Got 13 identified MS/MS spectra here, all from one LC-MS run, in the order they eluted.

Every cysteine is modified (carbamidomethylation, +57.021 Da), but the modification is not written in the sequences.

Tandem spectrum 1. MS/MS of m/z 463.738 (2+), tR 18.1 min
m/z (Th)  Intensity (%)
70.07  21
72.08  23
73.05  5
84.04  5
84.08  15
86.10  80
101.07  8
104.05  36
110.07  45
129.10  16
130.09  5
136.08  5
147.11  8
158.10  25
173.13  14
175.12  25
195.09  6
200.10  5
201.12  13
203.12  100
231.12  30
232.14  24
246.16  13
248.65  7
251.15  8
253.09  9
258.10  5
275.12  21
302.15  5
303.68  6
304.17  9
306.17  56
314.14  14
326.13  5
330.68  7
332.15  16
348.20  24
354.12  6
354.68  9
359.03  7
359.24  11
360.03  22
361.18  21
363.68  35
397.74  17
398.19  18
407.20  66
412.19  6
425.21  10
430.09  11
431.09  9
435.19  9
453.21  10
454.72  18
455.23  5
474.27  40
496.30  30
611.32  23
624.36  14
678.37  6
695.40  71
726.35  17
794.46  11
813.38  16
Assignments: 84.04: Imm-E-H2O; 86.10: Imm-L/I; 110.07: Imm-H; 173.13: a2; 175.12: y1; 201.12: b2; 232.14: y2; 251.15: internal-HL; 253.09: internal-DH; 306.17: y5^2+; 354.68: y6-H2O^2+; 361.18: y3; 363.68: y6^2+; 398.19: y7-H2O^2+; 407.20: y7^2+; 425.21: a4; 453.21: b4; 474.27: y4; 611.32: y5; 726.35: y6; 813.38: y7
Suggested sequence: LSDHLEGR, probability 99%
Matched intensity: 44%
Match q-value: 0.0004

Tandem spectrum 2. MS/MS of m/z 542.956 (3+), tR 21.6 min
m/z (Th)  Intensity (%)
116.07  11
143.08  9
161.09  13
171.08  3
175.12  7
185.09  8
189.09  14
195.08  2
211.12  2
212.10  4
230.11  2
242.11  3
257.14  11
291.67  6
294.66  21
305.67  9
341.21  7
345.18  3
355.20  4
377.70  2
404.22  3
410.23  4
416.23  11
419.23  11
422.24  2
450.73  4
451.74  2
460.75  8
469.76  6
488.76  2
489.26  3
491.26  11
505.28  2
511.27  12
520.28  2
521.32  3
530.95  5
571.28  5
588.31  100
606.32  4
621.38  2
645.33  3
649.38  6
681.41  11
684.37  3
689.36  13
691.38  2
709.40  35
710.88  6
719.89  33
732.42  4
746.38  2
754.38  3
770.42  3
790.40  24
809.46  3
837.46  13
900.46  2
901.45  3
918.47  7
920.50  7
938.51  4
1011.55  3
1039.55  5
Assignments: 161.09: a2; 171.08: b2-H2O; 175.12: y1; 185.09: internal-PS; 189.09: b2; 212.10: internal-QT-H2O; 230.11: internal-QT; 242.11: b3-H2O; 257.14: b5^2+; 294.66: y5^2+; 305.67: b6^2+; 345.18: y6^2+; 355.20: b7^2+; 404.22: y3; 410.23: b8-H2O^2+; 416.23: b4; 419.23: b8^2+; 422.24: internal-PPVQ; 450.73: y8-H2O^2+; 460.75: b9-H2O^2+; 469.76: b9^2+; 491.26: y4; 511.27: b10-H2O^2+; 520.28: b10^2+; 571.28: y5-NH3; 588.31: y5; 606.32: y11^2+; 681.41: a7; 684.37: y12^2+; 689.36: y6; 691.38: b7-H2O; 709.40: b7; 710.88: y13-H2O^2+; 719.89: y13^2+; 770.42: y14^2+; 790.40: y7; 809.46: a8; 837.46: b8; 900.46: y8-H2O; 918.47: y8; 920.50: b9-H2O; 938.51: b9; 1039.55: b10
Suggested sequence: STARPPVQTTPSTQR, probability 99%
Matched intensity: 85%
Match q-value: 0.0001

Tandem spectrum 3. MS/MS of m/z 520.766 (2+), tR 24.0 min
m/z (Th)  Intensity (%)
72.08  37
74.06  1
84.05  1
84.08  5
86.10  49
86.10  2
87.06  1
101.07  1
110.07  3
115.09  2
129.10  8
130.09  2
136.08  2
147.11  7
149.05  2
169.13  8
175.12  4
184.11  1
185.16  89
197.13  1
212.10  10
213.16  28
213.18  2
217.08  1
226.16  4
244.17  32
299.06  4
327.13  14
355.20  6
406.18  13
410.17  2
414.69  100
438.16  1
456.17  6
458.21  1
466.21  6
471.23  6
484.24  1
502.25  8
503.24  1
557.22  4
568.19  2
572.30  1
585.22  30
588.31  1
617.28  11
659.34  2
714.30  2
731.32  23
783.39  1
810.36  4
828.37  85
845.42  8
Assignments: 72.08: Imm-V; 84.05: Imm-E-H2O; 84.08: Imm-K-NH3; 86.10: Imm-L/I; 87.06: Imm-N; 129.10: y1-H2O; 130.09: y1-NH3; 147.11: y1; 184.11: internal-PN-CO; 185.16: a2; 212.10: internal-PN; 213.16: b2; 226.16: y2-H2O; 244.17: y2; 327.13: internal-PND; 355.20: y3-H2O; 406.18: y7-NH3^2+; 414.69: y7^2+; 456.17: internal-PNDE; 471.23: y8^2+; 484.24: y4-H2O; 502.25: y4; 585.22: internal-PNDEE; 617.28: y5; 714.30: y6-NH3; 731.32: y6; 810.36: y7-H2O; 828.37: y7
Suggested sequence: VLPNDEEPK, probability 99%
Matched intensity: 90%
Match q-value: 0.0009

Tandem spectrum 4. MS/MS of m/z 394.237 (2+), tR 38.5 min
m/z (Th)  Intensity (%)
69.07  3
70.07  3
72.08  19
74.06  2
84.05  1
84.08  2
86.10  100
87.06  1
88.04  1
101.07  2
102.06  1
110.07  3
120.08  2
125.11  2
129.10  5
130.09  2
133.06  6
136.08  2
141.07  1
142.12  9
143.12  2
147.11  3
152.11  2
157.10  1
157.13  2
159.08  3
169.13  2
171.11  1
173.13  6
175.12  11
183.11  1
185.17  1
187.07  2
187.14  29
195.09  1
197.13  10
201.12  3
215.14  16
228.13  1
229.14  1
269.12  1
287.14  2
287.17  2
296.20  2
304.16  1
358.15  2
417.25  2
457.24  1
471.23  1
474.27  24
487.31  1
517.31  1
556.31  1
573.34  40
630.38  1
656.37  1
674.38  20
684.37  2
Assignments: 72.08: Imm-V; 74.06: Imm-T; 84.05: Imm-E-H2O; 86.10: Imm-L/I; 102.06: Imm-E; 129.10: internal-VG-CO; 143.12: internal-GI-CO; 157.10: internal-VG; 171.11: internal-GI; 173.13: internal-TV-CO; 175.12: y1; 183.11: internal-TV-H2O; 187.14: a2; 197.13: b2-H2O; 201.12: internal-TV; 215.14: b2; 287.14: y2-NH3; 287.17: y5^2+; 296.20: b3-H2O; 304.16: y2; 417.25: y3; 457.24: y4-NH3; 474.27: y4; 556.31: y5-NH3; 573.34: y5; 656.37: y6-H2O; 674.38: y6
Suggested sequence: ITVGIER, probability 99%
Matched intensity: 82%
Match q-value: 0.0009

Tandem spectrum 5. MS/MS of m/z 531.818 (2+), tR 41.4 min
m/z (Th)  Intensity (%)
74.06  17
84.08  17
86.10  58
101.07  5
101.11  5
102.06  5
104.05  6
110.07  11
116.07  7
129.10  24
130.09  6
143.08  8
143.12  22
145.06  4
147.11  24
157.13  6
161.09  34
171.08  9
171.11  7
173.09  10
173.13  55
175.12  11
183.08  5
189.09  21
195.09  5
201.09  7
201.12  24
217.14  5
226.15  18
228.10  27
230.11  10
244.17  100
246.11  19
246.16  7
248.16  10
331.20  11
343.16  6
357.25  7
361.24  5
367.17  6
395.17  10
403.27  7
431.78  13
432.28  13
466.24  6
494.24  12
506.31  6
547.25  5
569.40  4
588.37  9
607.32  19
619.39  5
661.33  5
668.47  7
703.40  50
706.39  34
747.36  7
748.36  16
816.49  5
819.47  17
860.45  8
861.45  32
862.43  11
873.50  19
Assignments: 84.08: Imm-K-NH3; 86.10: Imm-L/I; 101.11: Imm-K; 102.06: Imm-E; 110.07: Imm-H; 129.10: y1-H2O; 130.09: y1-NH3; 147.11: y1; 173.09: a2; 183.08: b2-H2O; 201.09: b2; 226.15: y2-H2O; 230.11: a3; 244.17: y2; 357.25: y3; 367.17: a4; 395.17: b4; 403.27: y7^2+; 431.78: y8^2+; 432.28: y8^2+ isotope; 466.24: a5; 494.24: b5; 569.40: y5; 607.32: b6; 668.47: y6; 706.39: b7; 819.47: b8
Suggested sequence: AEGHVLVIPK, probability 99%
Matched intensity: 47%
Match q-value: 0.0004

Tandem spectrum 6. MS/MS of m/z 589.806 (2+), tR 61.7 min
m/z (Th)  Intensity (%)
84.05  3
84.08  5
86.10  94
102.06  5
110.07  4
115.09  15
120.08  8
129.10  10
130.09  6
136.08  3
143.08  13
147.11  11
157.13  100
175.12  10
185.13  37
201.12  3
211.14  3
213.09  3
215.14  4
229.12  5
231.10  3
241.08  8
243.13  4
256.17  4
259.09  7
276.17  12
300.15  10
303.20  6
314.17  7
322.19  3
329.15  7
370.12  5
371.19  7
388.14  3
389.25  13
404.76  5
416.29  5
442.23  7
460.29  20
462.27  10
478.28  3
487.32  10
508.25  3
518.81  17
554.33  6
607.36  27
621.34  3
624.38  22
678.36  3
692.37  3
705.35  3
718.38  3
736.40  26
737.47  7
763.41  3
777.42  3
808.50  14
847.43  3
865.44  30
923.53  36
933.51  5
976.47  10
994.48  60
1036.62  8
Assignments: 84.05: Imm-E-H2O; 86.10: Imm-L/I; 102.06: Imm-E; 120.08: Imm-F; 157.13: a2; 175.12: y1; 185.13: b2; 215.14: internal-LT; 231.10: internal-EE-CO; 241.08: internal-EE-H2O; 243.13: internal-IE; 259.09: internal-EE; 276.17: y2; 314.17: b3; 370.12: internal-EEE-H2O; 388.14: internal-EEE; 389.25: y3; 460.29: y4; 607.36: y5; 718.38: y6-H2O; 736.40: y6; 847.43: y7-H2O; 865.44: y7; 976.47: y8-H2O; 994.48: y8
Suggested sequence: AIEEEFALTR, probability 99%
Matched intensity: 63%
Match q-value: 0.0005

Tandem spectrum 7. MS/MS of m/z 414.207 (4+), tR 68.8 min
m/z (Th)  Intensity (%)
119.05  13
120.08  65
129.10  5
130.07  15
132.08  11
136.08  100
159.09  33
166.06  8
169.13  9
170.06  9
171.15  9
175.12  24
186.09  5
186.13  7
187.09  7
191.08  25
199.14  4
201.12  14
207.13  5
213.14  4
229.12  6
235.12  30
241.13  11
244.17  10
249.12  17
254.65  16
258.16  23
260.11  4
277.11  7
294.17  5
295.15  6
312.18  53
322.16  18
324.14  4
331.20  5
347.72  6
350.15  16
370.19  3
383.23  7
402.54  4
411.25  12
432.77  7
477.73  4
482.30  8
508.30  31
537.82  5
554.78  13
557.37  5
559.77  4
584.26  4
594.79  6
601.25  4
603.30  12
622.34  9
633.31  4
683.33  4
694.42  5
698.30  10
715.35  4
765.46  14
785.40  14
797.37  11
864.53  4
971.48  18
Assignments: 136.08: Imm-Y; 159.09: Imm-W; 175.12: y1; 207.13: internal-PH-CO; 235.12: internal-PH; 254.65: y4^2+; 294.17: y2-H2O; 295.15: y2-NH3; 312.18: y2; 322.16: a2; 324.14: internal-HW; 350.15: b2; 370.19: y8^3+; 402.54: y9^3+; 411.25: y3; 477.73: y7-NH3^2+; 508.30: y4; 554.78: y8^2+; 584.26: internal-PHWY; 594.79: y9-NH3^2+; 601.25: internal-HWYN; 603.30: y9^2+; 622.34: y5; 683.33: b5; 698.30: internal-PHWYN; 785.40: y6; 971.48: y7
Suggested sequence: YWVPHWYNPVHR, probability 99%
Matched intensity: 55%
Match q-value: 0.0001
Likely interfering peptide: FEVVAHLLSPK, charge 3, m/z 413.91; its peaks: 244.17: y2; 331.20: y3; 557.37: y5; 765.46: y7; 864.53: y8

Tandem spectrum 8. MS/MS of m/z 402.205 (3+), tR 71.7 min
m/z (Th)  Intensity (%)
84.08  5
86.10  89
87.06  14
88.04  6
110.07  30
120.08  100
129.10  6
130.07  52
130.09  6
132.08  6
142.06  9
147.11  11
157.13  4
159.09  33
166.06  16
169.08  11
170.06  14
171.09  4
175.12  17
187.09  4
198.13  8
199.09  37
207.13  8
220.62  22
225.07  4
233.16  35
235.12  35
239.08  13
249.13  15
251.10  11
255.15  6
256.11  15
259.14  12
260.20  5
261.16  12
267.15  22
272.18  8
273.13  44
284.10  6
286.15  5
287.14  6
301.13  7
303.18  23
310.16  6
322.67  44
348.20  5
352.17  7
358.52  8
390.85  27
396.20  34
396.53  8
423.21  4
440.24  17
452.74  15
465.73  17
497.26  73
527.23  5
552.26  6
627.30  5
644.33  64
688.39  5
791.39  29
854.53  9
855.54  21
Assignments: 86.10: Imm-L/I; 87.06: a1; 110.07: Imm-H; 120.08: Imm-F; 159.09: Imm-W; 175.12: y1; 220.62: y3^2+; 233.16: internal-LF-CO; 249.13: y4^2+; 261.16: internal-LF; 273.13: a2; 284.10: b2-NH3; 286.15: y2-NH3; 301.13: b2; 303.18: y2; 322.67: y5^2+; 352.17: internal-FFG; 396.20: y6^2+; 396.53: prec-NH3^3+; 423.21: y3-NH3; 440.24: y3; 452.74: y7^2+; 497.26: y4; 627.30: y5-NH3; 644.33: y5; 791.39: y6
Suggested sequence: NWLFFGHQR, probability 99%
Matched intensity: 62%
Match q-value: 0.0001

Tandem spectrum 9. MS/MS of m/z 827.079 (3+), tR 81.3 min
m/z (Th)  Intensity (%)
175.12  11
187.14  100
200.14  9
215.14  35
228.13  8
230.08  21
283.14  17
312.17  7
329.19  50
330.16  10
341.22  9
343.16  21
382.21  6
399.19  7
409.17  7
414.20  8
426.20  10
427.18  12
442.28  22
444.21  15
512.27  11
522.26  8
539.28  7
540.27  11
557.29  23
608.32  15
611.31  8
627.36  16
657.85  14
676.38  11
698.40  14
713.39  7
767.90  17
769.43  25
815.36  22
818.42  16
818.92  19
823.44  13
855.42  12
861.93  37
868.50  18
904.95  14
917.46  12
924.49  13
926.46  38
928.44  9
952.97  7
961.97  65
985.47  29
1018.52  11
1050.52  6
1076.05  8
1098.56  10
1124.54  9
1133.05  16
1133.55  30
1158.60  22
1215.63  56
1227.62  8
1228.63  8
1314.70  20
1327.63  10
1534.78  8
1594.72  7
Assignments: 175.12: y1; 187.14: a2; 200.14: internal-NL-CO; 215.14: b2; 228.13: internal-NL; 230.08: internal-DN; 312.17: y3-NH3; 329.19: y3; 330.16: b3; 343.16: internal-IDN; 409.17: internal-STGY; 414.20: internal-DNLA; 426.20: b4-H2O; 427.18: b4-NH3; 442.28: y4; 444.21: b4; 539.28: b5-H2O; 540.27: b5-NH3; 557.29: b5; 608.32: y11^2+; 611.31: b6-NH3; 657.85: y12^2+; 676.38: y6; 767.90: y14^2+; 818.42: y15^2+; 818.92: y15^2+ isotope; 823.44: y7; 861.93: y16^2+; 917.46: y17-H2O^2+; 924.49: y8; 926.46: y17^2+; 952.97: y18-H2O^2+; 961.97: y18^2+; 1018.52: y19^2+; 1133.05: y21^2+; 1133.55: y21^2+ isotope; 1158.60: y10; 1215.63: y11; 1314.70: y12; 1534.78: y14
Suggested sequence: TIDNLAESTGYVGPHTFYALPGR, probability 99%
Matched intensity: 74%
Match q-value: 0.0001

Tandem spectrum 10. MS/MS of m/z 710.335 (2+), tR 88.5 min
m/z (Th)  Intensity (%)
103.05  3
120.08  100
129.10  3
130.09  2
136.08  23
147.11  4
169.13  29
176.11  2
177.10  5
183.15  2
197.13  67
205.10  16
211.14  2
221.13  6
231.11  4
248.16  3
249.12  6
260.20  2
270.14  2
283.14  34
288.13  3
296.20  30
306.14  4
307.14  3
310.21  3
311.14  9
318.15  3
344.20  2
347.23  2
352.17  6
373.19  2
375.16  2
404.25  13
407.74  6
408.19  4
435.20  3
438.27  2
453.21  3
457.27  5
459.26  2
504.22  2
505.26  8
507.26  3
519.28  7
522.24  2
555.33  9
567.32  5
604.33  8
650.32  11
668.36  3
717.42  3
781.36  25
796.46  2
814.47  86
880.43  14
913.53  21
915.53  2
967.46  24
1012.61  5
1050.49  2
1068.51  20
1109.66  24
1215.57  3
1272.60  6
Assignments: 120.08: Imm-F; 129.10: y1-H2O; 130.09: y1-NH3; 147.11: y1; 177.10: a2; 205.10: b2; 260.20: y2; 288.13: internal-GFT-H2O; 306.14: internal-GFT; 318.15: internal-SVM; 347.23: y3; 352.17: b3; 404.25: y4; 435.20: b4-H2O; 453.21: b4; 519.28: y5; 522.24: b5-H2O; 650.32: y6; 781.36: y7; 880.43: y8; 967.46: y9; 1050.49: y10-H2O; 1068.51: y10; 1215.57: y11; 1272.60: y12
Suggested sequence: FGFTSVMMDGSLK, probability 99%
Matched intensity: 40%
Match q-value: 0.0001

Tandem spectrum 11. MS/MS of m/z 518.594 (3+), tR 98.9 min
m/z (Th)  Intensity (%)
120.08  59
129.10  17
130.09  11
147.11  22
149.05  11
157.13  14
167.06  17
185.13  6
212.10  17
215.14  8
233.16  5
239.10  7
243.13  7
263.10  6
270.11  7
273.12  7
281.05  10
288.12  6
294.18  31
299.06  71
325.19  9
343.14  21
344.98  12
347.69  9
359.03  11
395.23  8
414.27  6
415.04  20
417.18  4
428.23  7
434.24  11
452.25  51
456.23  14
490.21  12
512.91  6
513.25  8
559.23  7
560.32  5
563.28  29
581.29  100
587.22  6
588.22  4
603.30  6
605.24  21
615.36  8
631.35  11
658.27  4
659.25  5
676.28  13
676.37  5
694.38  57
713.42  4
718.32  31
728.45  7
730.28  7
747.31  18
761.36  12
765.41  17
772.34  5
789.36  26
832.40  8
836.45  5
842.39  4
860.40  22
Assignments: 120.08: Imm-F; 129.10: y1-H2O; 130.09: y1-NH3; 147.11: y1; 157.13: internal-AI-CO; 185.13: internal-AI; 212.10: internal-PN; 215.14: internal-IE-CO; 243.13: internal-IE; 263.10: internal-FD; 294.18: y2; 325.19: b3; 343.14: internal-PNM; 347.69: y6^2+; 395.23: y3; 428.23: a4; 434.24: y4-H2O; 452.25: y4; 456.23: b4; 490.21: internal-PNMF; 563.28: y5-H2O; 581.29: y5; 603.30: b5; 605.24: internal-PNMFD; 676.28: internal-PNMFDA; 676.37: y6-H2O; 694.38: y6; 718.32: b6; 761.36: a7; 765.41: y7; 772.34: b7-NH3; 789.36: b7; 832.40: a8; 836.45: y8; 842.39: b8-H2O; 860.40: b8
Suggested sequence: IPNMFDAAIEGTFK, probability 99%
Matched intensity: 70%
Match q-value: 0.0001

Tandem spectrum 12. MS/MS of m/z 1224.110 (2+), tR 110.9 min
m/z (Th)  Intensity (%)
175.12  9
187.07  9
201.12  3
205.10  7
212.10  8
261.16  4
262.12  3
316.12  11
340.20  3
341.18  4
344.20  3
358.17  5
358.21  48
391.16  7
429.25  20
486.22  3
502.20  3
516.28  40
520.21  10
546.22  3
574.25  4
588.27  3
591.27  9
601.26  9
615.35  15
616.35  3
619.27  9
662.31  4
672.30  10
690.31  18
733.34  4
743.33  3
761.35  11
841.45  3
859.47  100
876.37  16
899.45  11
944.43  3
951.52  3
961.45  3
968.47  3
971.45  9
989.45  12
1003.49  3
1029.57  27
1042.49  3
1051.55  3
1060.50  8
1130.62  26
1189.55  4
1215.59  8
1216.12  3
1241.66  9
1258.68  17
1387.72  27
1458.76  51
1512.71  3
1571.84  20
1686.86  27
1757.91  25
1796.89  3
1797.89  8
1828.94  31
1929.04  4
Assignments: 187.07: internal-GE; 205.10: b2; 212.10: internal-PN; 261.16: y2; 262.12: b3; 316.12: internal-GEE; 340.20: y3-H2O; 341.18: y3-NH3; 344.20: internal-PFV; 358.21: y3; 391.16: b4; 429.25: y4; 502.20: b5-H2O; 516.28: y5; 520.21: b5; 601.26: b6-H2O; 615.35: y6; 619.27: b6; 672.30: b7-H2O; 690.31: b7; 743.33: b8-H2O; 761.35: b8; 841.45: y8-H2O; 859.47: y8; 876.37: b9; 971.45: b10-H2O; 989.45: b10; 1029.57: y10; 1042.49: b11-H2O; 1060.50: b11; 1130.62: y11; 1189.55: b12; 1215.59: prec-NH3^2+; 1241.66: y12-NH3; 1258.68: y12; 1387.72: y13; 1458.76: y14; 1571.84: y15; 1686.86: y16; 1757.91: y17; 1828.94: y18
Suggested sequence: GFGEEVAADIAEQTGLPFVSAPNK, probability 99%
Matched intensity: 87%
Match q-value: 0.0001

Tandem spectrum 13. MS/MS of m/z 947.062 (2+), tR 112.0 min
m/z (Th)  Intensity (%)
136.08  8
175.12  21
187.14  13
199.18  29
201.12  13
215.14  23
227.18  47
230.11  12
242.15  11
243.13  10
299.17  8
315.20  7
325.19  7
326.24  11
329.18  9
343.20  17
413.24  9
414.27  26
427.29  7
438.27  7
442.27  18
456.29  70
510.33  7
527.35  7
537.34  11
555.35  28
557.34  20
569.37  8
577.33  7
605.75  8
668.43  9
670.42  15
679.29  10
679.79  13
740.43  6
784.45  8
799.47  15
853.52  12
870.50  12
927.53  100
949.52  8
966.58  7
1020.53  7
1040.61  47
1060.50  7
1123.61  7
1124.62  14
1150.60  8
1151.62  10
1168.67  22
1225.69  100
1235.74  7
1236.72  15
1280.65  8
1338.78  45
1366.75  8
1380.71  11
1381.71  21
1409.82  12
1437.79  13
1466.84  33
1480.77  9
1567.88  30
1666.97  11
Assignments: 175.12: y1; 187.14: internal-LT-CO; 199.18: a2; 201.12: internal-VT; 215.14: internal-LT; 227.18: b2; 230.11: internal-TGA; 242.15: internal-QI; 243.13: internal-EL; 299.17: internal-LGQ; 326.24: b3; 329.18: internal-VTGA; 343.20: internal-TGAL; 427.29: b4; 456.29: y4; 527.35: a6; 537.34: b6-H2O; 555.35: b6; 557.34: y5; 668.43: b7; 670.42: y6; 784.45: y16^2+; 799.47: y7; 853.52: b9; 870.50: y8; 927.53: y9; 1040.61: y10; 1168.67: y11; 1225.69: y12; 1338.78: y13; 1409.82: y14; 1466.84: y15; 1567.88: y16; 1666.97: y17
Suggested sequence: ILVTGALGQIGAELTPALR, probability 99%
Matched intensity: 73%
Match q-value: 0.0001

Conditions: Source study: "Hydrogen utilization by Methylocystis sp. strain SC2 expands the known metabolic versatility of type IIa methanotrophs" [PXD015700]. Species sampled: Methylocystis hydrogenophila. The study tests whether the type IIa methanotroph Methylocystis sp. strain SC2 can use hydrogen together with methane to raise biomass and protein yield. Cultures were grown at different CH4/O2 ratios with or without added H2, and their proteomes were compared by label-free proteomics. Conditions of this sample: strain: SC2; material: cells. The enzyme used for digestion was trypsin. Spectrometer: Q Exactive.